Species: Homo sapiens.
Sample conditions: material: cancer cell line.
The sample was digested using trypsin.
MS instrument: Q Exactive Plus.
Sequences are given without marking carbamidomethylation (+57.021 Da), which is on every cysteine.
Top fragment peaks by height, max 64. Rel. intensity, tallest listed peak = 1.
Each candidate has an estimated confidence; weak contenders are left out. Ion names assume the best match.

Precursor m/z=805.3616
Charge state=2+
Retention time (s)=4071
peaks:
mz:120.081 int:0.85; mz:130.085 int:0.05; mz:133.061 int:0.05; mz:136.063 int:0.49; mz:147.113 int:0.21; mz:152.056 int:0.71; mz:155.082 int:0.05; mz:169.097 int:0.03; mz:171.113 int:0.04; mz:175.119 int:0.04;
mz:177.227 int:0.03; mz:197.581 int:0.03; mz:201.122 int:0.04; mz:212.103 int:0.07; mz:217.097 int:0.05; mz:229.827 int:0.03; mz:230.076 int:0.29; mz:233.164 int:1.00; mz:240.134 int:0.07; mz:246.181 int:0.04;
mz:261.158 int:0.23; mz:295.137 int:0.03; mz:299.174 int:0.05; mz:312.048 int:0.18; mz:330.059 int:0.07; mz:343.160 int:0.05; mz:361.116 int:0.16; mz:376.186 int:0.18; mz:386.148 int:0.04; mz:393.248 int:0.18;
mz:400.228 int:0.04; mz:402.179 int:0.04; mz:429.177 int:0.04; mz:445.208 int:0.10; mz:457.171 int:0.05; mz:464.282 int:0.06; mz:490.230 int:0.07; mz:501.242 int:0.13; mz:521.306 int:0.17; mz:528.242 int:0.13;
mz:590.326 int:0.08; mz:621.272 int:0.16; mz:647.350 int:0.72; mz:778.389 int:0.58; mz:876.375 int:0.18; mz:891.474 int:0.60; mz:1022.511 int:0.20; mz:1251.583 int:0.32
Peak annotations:
m/z 120.081: Imm-F
m/z 130.085: y1-NH3+
m/z 147.113: y1+
m/z 230.076: int DN
m/z 233.164: a2+
m/z 246.181: y2+
m/z 261.158: b2+
m/z 343.160: int IDN
m/z 361.116: int DNM
m/z 376.186: b3+
m/z 393.248: y3+
m/z 464.282: y4+
m/z 490.230: b4+
m/z 521.306: y5+
m/z 590.326: y6-H3PO4+
m/z 621.272: b5+
m/z 647.350: y7-H3PO4+
m/z 778.389: y8-H3PO4+
m/z 876.375: y8+
m/z 891.474: y9-H3PO4+
m/z 1022.511: y10-H3PO4+
m/z 1251.583: y12-H3PO4+
Candidate: FIDNMLMGS[Phospho]GAFVK (99%)
PTMs: phosphorylation on S9
Molecular formula: C69H109N16O22PS2
Error: +0.3 ppm
Taxon: Homo sapiens
Residues the ladder does not order: F1-I2, M7-S9